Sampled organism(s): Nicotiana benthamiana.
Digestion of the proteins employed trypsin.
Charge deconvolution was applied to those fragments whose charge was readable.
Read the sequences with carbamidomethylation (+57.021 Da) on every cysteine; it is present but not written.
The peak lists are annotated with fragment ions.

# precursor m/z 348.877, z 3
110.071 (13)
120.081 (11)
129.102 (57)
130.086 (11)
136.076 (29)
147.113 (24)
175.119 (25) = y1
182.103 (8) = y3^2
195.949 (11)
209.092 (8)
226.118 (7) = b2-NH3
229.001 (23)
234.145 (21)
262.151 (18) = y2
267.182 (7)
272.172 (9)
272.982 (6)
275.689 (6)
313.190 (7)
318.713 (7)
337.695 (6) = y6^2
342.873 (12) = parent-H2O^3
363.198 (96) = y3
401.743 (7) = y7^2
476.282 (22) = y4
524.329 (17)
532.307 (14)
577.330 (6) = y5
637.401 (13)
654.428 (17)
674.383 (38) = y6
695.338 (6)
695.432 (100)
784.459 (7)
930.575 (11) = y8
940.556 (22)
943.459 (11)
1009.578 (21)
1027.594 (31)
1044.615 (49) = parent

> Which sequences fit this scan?
NKKPTITSR
Match confidence: 99%

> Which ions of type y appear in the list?
y1, y2, y3, y4, y5, y6, y7 and y8.

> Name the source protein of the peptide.
Histone H2B (LOC104245889, A0A1U7Y9V8, Nicotiana sylvestris), residues 108 to 116; it is shared, with other genes numbering 22.